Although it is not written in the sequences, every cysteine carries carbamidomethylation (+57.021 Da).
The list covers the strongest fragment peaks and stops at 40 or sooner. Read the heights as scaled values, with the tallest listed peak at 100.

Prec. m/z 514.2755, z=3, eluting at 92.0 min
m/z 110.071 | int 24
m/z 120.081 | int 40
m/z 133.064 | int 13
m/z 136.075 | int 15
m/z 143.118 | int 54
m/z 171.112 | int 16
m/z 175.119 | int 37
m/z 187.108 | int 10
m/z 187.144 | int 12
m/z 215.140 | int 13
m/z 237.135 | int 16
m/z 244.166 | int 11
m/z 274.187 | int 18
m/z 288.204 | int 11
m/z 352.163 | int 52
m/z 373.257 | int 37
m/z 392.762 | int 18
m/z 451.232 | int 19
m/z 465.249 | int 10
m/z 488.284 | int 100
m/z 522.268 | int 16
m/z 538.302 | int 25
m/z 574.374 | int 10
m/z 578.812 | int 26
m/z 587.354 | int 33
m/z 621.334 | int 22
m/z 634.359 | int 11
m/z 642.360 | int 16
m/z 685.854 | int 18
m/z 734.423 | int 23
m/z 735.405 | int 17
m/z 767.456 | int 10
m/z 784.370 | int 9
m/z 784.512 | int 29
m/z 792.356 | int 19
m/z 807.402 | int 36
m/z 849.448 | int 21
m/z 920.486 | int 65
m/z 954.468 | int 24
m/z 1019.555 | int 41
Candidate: AVDVHVADFVDVVR (confident)
Modified residues: none
Error: +0.1 ppm
Intensity explained: 74%
Backbone bonds with an ion: 11 of 13
Protein match: Probable 1,4-alpha-glucan branching enzyme Rv3031 (Rv3031, P9WQ27)
Order not shown by the fragments: A1-V2, D3-V4
Marked peaks:
| m/z | ion |
|---|---|
| 110.071 | immonium H |
| 120.081 | immonium F |
| 143.118 | a2 |
| 171.112 | b2 |
| 175.119 | y1 |
| 237.135 | internal VH |
| 274.187 | y2 |
| 352.163 | internal DVH |
| 373.257 | y3 |
| 451.232 | internal VDVH |
| 488.284 | y4 |
| 522.268 | b5 |
| 578.812 | y10^2 |
| 587.354 | y5 |
| 621.334 | b6 |
| 685.854 | y12^2 |
| 734.423 | y6 |
| 807.402 | b8 |
| 849.448 | y7 |
| 920.486 | y8 |
| 954.468 | b9 |
| 1019.555 | y9 |

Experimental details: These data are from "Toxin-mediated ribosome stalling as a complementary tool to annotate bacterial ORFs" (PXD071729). Organism of origin: Mycobacterium tuberculosis H37Rv. Proteins were subjected to digestion with trypsin. Spectra were acquired on Orbitrap Eclipse.